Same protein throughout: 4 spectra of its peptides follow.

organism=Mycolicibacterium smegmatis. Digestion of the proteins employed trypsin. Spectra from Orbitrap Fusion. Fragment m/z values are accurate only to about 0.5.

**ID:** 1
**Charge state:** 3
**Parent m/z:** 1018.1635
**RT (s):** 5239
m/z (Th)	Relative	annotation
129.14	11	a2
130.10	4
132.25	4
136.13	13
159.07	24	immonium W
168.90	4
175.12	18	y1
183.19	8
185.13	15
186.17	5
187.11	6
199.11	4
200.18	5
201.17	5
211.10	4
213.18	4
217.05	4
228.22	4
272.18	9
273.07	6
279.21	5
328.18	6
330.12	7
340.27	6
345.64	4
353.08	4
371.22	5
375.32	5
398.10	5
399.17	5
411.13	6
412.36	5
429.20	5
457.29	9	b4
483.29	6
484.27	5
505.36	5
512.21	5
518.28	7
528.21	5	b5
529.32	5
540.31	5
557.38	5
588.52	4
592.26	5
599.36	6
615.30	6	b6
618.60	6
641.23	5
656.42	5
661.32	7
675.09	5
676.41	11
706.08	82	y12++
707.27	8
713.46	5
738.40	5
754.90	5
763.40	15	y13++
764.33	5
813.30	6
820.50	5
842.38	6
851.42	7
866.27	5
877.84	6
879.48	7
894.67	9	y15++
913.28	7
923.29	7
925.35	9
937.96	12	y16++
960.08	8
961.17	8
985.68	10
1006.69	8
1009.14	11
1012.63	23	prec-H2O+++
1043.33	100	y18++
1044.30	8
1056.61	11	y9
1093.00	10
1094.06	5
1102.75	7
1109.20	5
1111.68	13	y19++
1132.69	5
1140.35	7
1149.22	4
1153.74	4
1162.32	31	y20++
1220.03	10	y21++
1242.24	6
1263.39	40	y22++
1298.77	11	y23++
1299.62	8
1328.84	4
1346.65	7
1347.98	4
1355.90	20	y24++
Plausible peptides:
1. VGWNASDTHPLSFDDVRVPEENLLGER (confidence 99%)

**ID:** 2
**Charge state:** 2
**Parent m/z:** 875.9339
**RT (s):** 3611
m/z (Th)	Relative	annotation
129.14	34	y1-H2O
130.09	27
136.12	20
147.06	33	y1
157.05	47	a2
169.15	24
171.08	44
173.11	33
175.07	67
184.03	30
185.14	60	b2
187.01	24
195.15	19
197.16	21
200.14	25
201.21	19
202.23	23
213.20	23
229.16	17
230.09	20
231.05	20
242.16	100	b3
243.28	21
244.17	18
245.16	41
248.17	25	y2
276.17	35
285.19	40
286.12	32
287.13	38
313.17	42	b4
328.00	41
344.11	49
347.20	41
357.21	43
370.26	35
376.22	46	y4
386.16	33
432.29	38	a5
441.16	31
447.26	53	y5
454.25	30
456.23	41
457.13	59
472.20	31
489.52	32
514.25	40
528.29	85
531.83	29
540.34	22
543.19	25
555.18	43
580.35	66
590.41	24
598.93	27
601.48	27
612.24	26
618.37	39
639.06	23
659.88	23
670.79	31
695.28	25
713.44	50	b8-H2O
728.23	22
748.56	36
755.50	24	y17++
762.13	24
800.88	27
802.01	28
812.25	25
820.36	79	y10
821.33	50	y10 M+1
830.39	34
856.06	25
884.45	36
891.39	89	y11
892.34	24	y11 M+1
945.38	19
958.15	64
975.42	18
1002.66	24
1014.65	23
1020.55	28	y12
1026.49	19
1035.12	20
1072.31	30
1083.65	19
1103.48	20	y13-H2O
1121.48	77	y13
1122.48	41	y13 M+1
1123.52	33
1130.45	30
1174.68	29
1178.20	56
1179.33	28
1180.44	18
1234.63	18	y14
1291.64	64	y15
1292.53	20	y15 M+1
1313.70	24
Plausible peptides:
1. ALGAFGLTEAGGGSDAGATK (confidence 99%)

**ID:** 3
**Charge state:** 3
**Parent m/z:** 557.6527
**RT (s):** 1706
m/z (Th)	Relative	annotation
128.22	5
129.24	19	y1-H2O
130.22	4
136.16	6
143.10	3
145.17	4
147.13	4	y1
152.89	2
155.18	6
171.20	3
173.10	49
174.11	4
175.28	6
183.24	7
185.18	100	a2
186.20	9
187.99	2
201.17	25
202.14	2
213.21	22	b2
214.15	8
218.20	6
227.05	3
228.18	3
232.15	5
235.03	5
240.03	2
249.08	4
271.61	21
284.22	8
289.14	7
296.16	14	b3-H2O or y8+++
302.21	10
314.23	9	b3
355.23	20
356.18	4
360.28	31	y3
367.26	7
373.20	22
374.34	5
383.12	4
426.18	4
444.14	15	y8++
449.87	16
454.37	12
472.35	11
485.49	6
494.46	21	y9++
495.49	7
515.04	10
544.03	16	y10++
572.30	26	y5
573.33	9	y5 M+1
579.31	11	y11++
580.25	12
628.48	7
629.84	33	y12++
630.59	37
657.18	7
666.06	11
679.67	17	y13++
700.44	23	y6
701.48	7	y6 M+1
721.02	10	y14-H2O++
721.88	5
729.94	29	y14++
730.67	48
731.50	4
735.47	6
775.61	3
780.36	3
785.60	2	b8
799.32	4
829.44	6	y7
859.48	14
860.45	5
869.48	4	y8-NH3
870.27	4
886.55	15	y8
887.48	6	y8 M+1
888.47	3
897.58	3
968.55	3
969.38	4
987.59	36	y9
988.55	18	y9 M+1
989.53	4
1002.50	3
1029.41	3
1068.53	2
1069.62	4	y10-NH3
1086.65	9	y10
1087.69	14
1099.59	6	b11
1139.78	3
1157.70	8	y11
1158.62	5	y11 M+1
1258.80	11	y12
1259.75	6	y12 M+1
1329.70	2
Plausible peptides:
1. LVTVTAVTGEKPDGRK (confidence 99%)

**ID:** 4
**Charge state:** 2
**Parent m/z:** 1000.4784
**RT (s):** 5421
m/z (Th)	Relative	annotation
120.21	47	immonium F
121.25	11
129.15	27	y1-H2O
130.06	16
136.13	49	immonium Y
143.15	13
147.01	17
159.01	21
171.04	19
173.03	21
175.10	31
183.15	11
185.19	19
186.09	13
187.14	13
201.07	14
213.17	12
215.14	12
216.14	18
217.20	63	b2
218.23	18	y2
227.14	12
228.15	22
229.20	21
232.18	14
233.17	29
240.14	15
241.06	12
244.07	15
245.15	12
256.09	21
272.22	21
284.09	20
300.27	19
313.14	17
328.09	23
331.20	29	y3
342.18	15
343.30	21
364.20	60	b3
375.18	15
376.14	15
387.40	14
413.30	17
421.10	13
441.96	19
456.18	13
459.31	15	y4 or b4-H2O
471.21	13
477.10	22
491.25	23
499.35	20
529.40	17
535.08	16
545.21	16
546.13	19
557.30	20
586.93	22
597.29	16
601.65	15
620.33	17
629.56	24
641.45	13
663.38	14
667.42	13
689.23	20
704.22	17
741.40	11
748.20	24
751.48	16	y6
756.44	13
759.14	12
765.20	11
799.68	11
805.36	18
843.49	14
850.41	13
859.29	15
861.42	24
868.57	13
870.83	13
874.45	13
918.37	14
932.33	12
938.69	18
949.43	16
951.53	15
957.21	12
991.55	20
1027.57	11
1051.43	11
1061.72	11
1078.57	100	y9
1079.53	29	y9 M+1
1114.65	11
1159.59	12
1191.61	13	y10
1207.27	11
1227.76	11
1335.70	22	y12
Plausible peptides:
1. TDFLSTGSLPDDYEQLAK (confidence 99%)

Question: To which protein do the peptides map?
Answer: Acyl-CoA dehydrogenase FadE19 (MSMEI_4598, I7GDZ5).

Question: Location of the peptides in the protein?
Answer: TDFLSTGSLPDDYEQLAK (2-19), ALGAFGLTEAGGGSDAGATK (124-143), LVTVTAVTGEKPDGRK (172-187), VGWNASDTHPLSFDDVRVPEENLLGER (210-236).

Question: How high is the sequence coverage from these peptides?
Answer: Residues covered: 81; residues in the protein: 387; coverage: 21%.